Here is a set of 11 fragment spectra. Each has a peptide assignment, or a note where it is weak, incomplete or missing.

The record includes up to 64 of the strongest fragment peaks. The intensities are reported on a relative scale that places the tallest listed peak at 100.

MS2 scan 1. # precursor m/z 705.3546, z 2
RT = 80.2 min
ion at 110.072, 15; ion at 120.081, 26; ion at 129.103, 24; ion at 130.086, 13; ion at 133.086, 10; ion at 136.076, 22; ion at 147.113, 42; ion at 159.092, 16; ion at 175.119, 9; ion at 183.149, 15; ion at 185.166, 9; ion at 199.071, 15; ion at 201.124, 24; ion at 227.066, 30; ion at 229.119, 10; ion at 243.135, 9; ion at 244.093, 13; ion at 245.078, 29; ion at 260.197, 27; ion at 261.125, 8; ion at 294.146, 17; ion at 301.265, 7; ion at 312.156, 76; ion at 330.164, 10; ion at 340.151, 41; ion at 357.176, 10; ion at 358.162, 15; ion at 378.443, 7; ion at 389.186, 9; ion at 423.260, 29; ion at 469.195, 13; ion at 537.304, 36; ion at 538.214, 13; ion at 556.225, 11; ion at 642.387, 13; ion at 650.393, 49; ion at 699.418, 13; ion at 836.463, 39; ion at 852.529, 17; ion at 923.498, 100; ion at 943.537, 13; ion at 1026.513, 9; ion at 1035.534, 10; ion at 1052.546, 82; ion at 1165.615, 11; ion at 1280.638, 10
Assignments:
m/z 147.113: y1
m/z 260.197: y2
m/z 423.260: y3
m/z 537.304: y4
m/z 650.393: y5
m/z 836.463: y6
m/z 923.498: y7
m/z 1052.546: y8
m/z 1165.615: y9
m/z 1280.638: y10
m/z 245.078: b2
m/z 358.162: b3
m/z 129.103: y1-H2O
m/z 130.086: y1-NH3
m/z 1035.534: y8-NH3
m/z 227.066: b2-H2O
m/z 340.151: b3-H2O
m/z 469.195: b4-H2O
m/z 556.225: b5-H2O
m/z 330.164: a3
m/z 201.124: internal-N[Deamidated]L-CO
m/z 229.119: internal-N[Deamidated]L
m/z 243.135: internal-LE
m/z 136.076: imm. Y
m/z 159.092: imm. W
Peptide: EN[Deamidated]LESWLNYLK (confident, 98%)
Chemical formula: C65H96N14O21 | Precursor mass error: +5.1 ppm | Observed mass: 1408.695 Da

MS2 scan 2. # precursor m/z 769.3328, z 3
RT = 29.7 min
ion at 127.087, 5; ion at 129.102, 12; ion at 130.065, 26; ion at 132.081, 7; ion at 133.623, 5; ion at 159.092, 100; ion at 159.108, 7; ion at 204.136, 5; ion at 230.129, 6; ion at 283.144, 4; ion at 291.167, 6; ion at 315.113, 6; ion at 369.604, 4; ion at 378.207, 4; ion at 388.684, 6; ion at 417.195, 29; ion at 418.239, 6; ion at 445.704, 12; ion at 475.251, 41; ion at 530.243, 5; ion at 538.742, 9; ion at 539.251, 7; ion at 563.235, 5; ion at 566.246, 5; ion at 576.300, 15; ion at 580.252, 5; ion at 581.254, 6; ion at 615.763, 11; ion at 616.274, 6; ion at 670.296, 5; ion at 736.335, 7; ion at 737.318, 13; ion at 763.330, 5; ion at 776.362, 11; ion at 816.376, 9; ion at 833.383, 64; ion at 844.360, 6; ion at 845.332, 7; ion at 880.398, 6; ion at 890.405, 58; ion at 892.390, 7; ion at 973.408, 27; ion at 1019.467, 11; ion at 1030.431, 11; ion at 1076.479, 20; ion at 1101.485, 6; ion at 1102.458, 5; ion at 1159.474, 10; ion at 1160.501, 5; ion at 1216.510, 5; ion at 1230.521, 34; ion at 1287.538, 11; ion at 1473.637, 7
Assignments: -
Peptide: unidentified
Observed mass: 2304.977 Da

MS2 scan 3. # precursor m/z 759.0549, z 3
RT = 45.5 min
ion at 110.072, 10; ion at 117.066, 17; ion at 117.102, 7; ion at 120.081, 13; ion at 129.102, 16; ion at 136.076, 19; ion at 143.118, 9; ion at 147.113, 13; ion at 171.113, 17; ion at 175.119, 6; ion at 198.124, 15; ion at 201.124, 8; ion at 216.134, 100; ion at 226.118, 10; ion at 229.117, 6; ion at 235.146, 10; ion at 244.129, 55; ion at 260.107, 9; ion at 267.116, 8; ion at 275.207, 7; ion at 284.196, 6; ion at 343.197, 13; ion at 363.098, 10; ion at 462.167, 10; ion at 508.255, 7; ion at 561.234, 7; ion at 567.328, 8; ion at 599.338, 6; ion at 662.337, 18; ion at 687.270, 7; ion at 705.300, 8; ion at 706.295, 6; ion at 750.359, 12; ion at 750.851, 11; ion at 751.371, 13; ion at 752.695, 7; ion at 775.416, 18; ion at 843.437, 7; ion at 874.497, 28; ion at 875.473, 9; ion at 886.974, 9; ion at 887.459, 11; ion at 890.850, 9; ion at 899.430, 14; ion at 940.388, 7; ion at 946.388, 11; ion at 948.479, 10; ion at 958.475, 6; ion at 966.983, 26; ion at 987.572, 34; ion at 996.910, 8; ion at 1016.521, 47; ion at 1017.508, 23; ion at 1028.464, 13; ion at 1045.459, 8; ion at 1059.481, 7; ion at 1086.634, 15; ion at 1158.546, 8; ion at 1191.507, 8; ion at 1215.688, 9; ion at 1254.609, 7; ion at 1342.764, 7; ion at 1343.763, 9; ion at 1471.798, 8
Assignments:
m/z 147.113: y1
m/z 275.207: y2
m/z 662.337: y5
m/z 775.416: y6
m/z 874.497: y7
m/z 987.572: y8
m/z 1086.634: y9
m/z 1342.764: y11
m/z 1471.798: y12
m/z 843.437: y14++
m/z 886.974: y15++
m/z 966.983: y16++
m/z 1016.521: y17++
m/z 244.129: b2
m/z 343.197: b3
m/z 705.300: b6
m/z 129.102: y1-H2O
m/z 599.338: y10-NH3++
m/z 958.475: y16-NH3++
m/z 226.118: b2-H2O
m/z 687.270: b6-H2O
m/z 117.066: a1
m/z 216.134: a2
m/z 201.124: internal-VE-CO
m/z 229.117: internal-VE
m/z 260.107: internal-VC[Carbamidomethyl]
m/z 363.098: internal-C[Carbamidomethyl]SD
m/z 462.167: internal-VC[Carbamidomethyl]SD
m/z 1343.763: y11 iso1
Peptide: [Carbamidomethyl]-SVVC[Carbamidomethyl]SDVEQQVIVIEEEKK (likely, 70%)
Observed mass: 2274.143 Da

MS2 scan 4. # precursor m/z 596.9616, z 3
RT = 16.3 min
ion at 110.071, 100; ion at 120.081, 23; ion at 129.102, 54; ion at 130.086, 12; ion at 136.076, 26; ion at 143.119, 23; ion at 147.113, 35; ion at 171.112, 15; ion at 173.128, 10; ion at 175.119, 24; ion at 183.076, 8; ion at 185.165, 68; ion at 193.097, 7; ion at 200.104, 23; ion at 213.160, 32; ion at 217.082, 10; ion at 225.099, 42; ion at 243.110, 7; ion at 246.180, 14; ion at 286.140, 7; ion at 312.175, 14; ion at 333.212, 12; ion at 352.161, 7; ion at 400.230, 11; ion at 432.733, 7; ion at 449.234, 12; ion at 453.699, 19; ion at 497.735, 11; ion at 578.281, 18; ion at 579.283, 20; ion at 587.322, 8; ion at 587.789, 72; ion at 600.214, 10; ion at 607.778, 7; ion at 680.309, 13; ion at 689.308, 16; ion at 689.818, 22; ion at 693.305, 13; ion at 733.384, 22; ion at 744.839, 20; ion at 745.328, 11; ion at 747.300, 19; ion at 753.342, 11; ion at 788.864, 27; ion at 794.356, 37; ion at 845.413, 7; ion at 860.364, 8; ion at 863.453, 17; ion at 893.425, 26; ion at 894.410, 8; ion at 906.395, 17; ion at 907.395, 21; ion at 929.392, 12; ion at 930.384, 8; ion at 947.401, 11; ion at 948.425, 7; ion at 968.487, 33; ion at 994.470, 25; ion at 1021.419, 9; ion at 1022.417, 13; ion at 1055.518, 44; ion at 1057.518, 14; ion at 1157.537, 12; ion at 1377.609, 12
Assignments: -
Peptide: none found
Observed mass: 1787.863 Da

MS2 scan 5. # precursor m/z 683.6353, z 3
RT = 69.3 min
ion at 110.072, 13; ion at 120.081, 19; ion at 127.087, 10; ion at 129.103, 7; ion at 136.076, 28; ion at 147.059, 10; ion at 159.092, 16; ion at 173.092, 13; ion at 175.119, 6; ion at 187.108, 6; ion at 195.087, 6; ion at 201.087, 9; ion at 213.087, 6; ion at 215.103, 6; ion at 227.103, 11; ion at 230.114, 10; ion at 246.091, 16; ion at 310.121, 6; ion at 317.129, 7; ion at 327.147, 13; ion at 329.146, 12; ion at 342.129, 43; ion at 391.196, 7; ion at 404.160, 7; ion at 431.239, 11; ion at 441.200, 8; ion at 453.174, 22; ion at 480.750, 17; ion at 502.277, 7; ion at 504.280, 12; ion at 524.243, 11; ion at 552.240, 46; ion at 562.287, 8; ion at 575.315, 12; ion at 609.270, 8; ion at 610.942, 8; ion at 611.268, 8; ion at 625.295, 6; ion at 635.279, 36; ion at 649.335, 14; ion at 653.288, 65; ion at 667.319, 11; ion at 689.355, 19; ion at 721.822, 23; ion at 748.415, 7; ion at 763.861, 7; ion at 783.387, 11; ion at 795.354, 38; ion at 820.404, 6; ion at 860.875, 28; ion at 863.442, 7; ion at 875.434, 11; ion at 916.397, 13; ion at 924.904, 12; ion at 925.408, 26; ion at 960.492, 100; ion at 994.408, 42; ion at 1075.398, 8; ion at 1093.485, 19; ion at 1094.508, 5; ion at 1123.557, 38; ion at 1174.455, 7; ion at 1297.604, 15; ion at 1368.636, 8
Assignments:
m/z 175.119: y1
m/z 391.196: y3
m/z 504.280: y4
m/z 575.315: y5
m/z 689.355: y6
m/z 875.434: y7
m/z 721.822: y12++
m/z 795.354: y13++
m/z 860.875: y14++
m/z 924.904: y15++
m/z 201.087: b2
m/z 329.146: b3
m/z 1174.455: b10
m/z 916.397: y15-NH3++
m/z 173.092: a2
m/z 120.081: imm. F
m/z 159.092: imm. W
m/z 925.408: y15++ iso1
Peptide: AEQMFGEMEVWNAISER with a sodium ion in place of a proton (+21.982 Da); the site is not settled (probable, 90%)
Observed mass: 2047.884 Da

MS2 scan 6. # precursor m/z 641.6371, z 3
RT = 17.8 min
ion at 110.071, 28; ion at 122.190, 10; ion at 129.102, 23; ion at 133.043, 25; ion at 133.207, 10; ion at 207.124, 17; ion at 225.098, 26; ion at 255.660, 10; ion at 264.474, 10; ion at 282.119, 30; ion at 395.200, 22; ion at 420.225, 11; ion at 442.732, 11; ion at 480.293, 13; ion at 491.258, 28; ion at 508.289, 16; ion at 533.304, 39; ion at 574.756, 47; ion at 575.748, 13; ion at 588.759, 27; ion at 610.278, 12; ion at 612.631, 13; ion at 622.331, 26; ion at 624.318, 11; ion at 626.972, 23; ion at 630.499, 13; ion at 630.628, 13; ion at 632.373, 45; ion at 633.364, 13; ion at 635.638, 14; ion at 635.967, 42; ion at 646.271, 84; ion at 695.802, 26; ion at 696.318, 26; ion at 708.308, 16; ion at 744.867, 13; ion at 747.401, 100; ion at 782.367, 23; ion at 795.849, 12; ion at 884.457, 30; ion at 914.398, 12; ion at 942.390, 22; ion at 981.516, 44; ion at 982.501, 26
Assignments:
m/z 420.225: y4
m/z 533.304: y5
m/z 632.373: y6
m/z 747.401: y7
m/z 884.457: y8
m/z 442.732: y8++
m/z 981.516: y9
m/z 491.258: y9++
m/z 708.308: y12++
m/z 282.119: b2
m/z 395.200: b3
m/z 508.289: b4
m/z 622.331: b5
m/z 782.367: b6
m/z 942.390: b7
m/z 588.759: b9++
m/z 646.271: b10++
m/z 695.802: b11++
m/z 480.293: a4
m/z 914.398: a7
m/z 635.638: prec-H2O+++
m/z 635.967: prec-NH3+++
m/z 110.071: imm. H
m/z 133.043: imm. C(cam)
Peptide: SH[Carbamidomethyl]LLNC[Carbamidomethyl]C[Carbamidomethyl]PHDVLSGTR (possible, 40%); else [Carbamidomethyl]-SHLLNC[Carbamidomethyl]C[Carbamidomethyl]PHDVLSGTR (unlikely, 30%)
Observed mass: 1921.889 Da

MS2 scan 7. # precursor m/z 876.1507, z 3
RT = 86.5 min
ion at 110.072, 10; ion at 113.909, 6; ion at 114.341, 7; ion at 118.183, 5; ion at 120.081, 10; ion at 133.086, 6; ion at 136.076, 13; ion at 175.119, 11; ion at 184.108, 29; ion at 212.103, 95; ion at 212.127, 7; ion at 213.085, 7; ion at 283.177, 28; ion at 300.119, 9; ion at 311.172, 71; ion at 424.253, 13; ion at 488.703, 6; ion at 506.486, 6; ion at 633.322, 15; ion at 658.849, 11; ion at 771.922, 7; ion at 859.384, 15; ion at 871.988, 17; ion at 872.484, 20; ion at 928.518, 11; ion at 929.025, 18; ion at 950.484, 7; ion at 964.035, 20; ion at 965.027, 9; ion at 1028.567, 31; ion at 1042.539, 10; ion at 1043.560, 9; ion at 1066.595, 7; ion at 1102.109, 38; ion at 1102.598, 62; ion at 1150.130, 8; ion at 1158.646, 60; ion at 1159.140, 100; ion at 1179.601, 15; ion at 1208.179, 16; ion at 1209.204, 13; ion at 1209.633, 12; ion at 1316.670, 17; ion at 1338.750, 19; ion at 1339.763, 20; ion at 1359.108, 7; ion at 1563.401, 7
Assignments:
m/z 175.119: y1
m/z 1042.539: y9
m/z 1179.601: y10
m/z 1316.670: y11
m/z 658.849: y11++
m/z 771.922: y13++
m/z 871.988: y15++
m/z 928.518: y16++
m/z 964.035: y17++
m/z 1028.567: y18++
m/z 1102.109: y19++
m/z 1158.646: y20++
m/z 1208.179: y21++
m/z 212.103: b2
m/z 311.172: b3
m/z 424.253: b4
m/z 1150.130: y20-NH3++
m/z 1066.595: b10-H2O
m/z 184.108: a2
m/z 283.177: a3
m/z 110.072: imm. H
m/z 120.081: imm. F
m/z 872.484: y15++ iso1
m/z 929.025: y16++ iso1
m/z 1159.140: y20++ iso1
Peptide: [Delta:H(2)C(2)]-NAVLFEAISLIIHHDSEPNLLVR (likely, 80%)
Observed mass: 2625.430 Da

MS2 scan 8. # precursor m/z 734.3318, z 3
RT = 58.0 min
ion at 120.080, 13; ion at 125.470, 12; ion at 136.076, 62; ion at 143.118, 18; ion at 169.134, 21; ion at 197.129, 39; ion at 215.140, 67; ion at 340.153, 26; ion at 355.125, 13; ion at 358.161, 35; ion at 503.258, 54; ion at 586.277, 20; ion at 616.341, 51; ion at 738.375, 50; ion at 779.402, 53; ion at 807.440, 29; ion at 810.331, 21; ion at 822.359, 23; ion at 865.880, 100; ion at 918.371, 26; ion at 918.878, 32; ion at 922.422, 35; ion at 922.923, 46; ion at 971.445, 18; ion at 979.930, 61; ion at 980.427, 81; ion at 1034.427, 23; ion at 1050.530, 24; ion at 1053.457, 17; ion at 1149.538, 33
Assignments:
m/z 503.258: y4
m/z 616.341: y5
m/z 779.402: y6
m/z 1149.538: y10
m/z 822.359: y14++
m/z 865.880: y15++
m/z 922.422: y16++
m/z 979.930: y17++
m/z 358.161: b3
m/z 340.153: b3-H2O
m/z 1034.427: b9-H2O
m/z 215.140: a2
m/z 136.076: imm. Y
m/z 922.923: y16++ iso1
m/z 980.427: y17++ iso1
Peptide: ELDLSELDDPDSAYLQEAR plus a sodium ion in place of a proton (+21.982 Da), site not determined (possible, 40%)
Observed mass: 2199.974 Da

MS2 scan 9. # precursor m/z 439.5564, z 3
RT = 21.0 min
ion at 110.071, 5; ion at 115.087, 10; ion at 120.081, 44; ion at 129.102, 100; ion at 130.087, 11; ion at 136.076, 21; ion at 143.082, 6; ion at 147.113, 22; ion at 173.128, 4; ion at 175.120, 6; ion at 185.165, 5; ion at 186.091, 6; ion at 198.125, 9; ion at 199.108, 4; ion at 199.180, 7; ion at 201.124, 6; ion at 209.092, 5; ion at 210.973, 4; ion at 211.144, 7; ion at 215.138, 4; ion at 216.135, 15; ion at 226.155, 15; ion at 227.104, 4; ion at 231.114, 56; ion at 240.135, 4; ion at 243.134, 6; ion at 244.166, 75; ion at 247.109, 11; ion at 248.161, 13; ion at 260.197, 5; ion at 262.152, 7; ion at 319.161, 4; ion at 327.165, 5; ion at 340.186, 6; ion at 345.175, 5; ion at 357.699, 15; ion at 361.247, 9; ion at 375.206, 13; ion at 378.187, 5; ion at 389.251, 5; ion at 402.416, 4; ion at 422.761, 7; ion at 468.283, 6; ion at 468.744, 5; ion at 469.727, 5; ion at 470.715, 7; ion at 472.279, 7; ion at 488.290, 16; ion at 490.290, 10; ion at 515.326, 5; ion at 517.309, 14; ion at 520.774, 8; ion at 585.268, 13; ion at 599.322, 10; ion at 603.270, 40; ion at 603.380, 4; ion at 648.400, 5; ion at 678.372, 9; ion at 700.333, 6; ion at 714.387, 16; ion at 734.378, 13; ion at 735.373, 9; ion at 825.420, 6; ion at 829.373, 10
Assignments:
m/z 147.113: y1
m/z 244.166: y2
m/z 375.206: y3
m/z 488.290: y4
m/z 714.387: y6
m/z 357.699: y6++
m/z 520.774: y9++
m/z 603.270: b5
m/z 700.333: b6
m/z 829.373: b7
m/z 129.102: y1-H2O
m/z 130.087: y1-NH3
m/z 226.155: y2-H2O
m/z 599.322: y5-H2O
m/z 825.420: y7-H2O
m/z 585.268: b5-H2O
m/z 327.165: internal-S[Dehydrated]KE
m/z 340.186: internal-PEL
m/z 120.081: imm. F
Peptide: EFS[Dehydrated]KEPELMPK (possible, 45%); else EFSKE[Dehydrated]PELMPK (unlikely, 35%); else E[Dehydrated]FSKEPELMPK (unlikely, 5%)
Observed mass: 1315.647 Da

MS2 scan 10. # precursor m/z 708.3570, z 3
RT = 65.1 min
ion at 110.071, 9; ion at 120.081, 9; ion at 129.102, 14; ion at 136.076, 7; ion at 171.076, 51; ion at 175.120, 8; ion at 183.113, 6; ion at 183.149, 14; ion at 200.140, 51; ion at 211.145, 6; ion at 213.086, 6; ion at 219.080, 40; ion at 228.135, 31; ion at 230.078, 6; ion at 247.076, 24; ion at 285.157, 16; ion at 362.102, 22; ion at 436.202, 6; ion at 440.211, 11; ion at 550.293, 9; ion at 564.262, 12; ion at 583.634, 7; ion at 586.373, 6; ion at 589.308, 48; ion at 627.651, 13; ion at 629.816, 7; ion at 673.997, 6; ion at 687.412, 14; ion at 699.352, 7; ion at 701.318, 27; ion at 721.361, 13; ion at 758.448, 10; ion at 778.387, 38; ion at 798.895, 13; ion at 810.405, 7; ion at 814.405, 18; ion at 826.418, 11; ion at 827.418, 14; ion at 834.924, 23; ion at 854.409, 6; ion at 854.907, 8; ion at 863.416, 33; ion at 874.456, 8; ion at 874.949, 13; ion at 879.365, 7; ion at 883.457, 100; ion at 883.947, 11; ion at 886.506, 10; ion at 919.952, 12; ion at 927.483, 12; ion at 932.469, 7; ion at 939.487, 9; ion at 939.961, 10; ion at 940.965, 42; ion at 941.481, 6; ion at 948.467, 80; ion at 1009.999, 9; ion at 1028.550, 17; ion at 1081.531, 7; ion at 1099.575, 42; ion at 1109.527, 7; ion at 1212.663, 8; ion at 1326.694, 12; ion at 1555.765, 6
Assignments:
m/z 175.120: y1
m/z 586.373: y5
m/z 687.412: y6
m/z 758.448: y7
m/z 886.506: y8
m/z 798.895: y14++
m/z 863.416: y15++
m/z 919.952: y16++
m/z 948.467: y17++
m/z 228.135: b2
m/z 285.157: b3
m/z 879.365: b8
m/z 854.409: y15-H2O++
m/z 854.907: y15-NH3++
m/z 939.961: y17-NH3++
m/z 200.140: a2
Peptide: NLGIESQDVMQQATNAILR with a sodium ion in place of a proton (+21.982 Da); the site is not settled (probable, 90%)
Observed mass: 2122.049 Da

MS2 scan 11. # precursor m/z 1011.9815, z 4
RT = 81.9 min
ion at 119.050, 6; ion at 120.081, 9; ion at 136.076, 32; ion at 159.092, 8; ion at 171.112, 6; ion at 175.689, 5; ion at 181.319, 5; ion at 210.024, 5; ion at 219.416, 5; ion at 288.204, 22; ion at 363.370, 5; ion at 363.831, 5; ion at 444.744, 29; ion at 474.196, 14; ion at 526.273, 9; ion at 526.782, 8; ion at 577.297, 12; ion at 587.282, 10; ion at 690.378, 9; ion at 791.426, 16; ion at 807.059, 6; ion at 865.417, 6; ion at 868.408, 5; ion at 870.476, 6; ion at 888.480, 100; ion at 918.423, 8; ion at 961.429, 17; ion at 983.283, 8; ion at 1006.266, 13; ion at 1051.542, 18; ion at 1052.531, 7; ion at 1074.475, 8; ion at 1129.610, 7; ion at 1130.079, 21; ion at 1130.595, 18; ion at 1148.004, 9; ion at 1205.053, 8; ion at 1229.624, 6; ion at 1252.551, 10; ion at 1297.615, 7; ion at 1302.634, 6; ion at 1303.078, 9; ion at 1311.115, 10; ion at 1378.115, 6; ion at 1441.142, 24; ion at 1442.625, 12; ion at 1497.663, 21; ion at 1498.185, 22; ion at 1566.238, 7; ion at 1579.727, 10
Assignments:
m/z 288.204: y2
m/z 577.297: y5
m/z 690.378: y6
m/z 791.426: y7
m/z 888.480: y8
m/z 444.744: y8++
m/z 1051.542: y9
m/z 526.273: y9++
m/z 474.196: b4
m/z 587.282: b5
m/z 1311.115: b22++
m/z 1441.142: b24++
m/z 870.476: y8-H2O
m/z 1074.475: b9-NH3
m/z 120.081: imm. F
m/z 136.076: imm. Y
m/z 159.092: imm. W
Peptide: [Glu->pyro-Glu]-ESFQIFLDELHEHGQLHSMSSWMELYPTISSDIR (unlikely, 30%)
Observed mass: 4043.897 Da

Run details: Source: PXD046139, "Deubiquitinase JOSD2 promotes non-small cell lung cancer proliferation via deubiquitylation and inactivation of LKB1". The sample derives from Homo sapiens. Conditions of this sample: material: cell lysate affinity pull-down. The digestion used trypsin. Measured on Q Exactive Plus (HCD).